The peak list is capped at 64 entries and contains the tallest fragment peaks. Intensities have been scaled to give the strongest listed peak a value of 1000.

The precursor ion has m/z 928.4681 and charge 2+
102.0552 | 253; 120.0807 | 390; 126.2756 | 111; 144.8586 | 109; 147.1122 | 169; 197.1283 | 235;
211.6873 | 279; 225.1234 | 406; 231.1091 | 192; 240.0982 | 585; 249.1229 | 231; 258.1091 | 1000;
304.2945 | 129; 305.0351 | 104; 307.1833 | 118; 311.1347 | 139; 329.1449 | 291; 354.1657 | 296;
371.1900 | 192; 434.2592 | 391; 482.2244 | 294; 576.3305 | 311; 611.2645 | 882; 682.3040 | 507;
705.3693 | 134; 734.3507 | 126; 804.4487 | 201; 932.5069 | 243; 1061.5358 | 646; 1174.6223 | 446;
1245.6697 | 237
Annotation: 147.1122 is y1 +K, 434.2592 is y4 +SSL, 576.3305 is y6 +AA, 705.3693 is y7 +E, 804.4487 is y8 +V, 932.5069 is y9 +Q, 1061.5358 is y10 +E, 1174.6223 is y11 +L, 1245.6697 is y12 +A, 225.1234 is b2 +(-17.03)-QL, 354.1657 is b3 +E, 482.2244 is b4 +Q, 611.2645 is b5 +E, 682.3040 is b6 +A, 197.1283 is a2, 240.0982 is internal EQ-H2O, 258.1091 is internal EQ, 311.1347 is internal QEA-H2O, 329.1449 is internal QEA, 371.1900 is internal LEQ, 102.0552 is imm E
Peptide: (-17.03)-QLEQEALEQVEAASSLK, 99%
Modified residues: cyclisation to pyroglutamate on the N-terminus | Molecular formula: C79H130N20O31 | Error: +0.3 ppm | Explained intensity: 81% | Cleavages seen: 12 of 16 | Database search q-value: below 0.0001 | Protein match: Phenylalanine--tRNA ligase alpha subunit (pheS, P17921) | Location: 7-23 | Precursor neutral mass: 1854.922 Da | Residues whose order the peaks leave open: Q1-L2, S14-L16

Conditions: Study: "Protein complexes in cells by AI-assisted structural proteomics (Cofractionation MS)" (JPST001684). Biological source: Bacillus subtilis subsp. subtilis str. 168. Experimental condition: strain: 168. The proteins underwent trypsin digestion. Data were collected on Q Exactive.